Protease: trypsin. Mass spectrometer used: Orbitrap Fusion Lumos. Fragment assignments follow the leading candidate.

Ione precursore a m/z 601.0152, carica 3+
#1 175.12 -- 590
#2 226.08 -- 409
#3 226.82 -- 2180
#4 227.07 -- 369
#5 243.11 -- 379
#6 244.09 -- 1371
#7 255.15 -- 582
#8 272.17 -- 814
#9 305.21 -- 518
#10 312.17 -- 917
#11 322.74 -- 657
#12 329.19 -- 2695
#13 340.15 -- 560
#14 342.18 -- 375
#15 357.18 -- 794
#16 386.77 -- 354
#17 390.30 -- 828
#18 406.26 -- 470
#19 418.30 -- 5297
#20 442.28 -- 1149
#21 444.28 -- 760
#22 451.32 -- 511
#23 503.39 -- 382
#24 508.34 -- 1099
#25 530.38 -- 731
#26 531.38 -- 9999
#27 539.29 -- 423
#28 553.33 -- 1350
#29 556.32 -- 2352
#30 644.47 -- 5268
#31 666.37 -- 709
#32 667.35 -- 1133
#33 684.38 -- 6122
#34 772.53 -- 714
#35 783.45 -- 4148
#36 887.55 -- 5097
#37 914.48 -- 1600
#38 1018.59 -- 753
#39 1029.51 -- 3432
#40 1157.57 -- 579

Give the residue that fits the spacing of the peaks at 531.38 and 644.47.
Subtraction gives 113.09, which matches the residue mass of leucine or isoleucine (L/I) (113.08).

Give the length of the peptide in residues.
It has 13 residues.

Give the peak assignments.
175.12 y1
243.11 internal-QN
244.09 internal-QD
255.15 y2-NH3
272.17 y2
305.21 cleaved tag
312.17 y3-NH3
329.19 y3
342.18 internal-VQN
357.18 internal-LQD
390.30 a1
418.30 b1
442.28 y4
503.39 a2
531.38 b2
539.29 y5-NH3
556.32 y5
644.47 b3
667.35 y6-NH3
684.38 y6
772.53 b4
783.45 y7
887.55 b5
914.48 y8
1018.59 b6
1029.51 y9
1157.57 y10

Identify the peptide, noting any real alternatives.
[TMTpro]-ILLQDMVQNIGPR
Reliability: high

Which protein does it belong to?
Probable O-linked GlcNAc transferase (Bd3840, Q6MGT2), residues 263 to 275.

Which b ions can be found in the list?
b1, b2, b3, b4, b5 and b6.

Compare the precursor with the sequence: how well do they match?
The calculated m/z is 601.0157, so the error is -0.8 ppm.

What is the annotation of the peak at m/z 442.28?
m/z 442.28, ion y4, the last 4 residues (IGPR), charge 1+.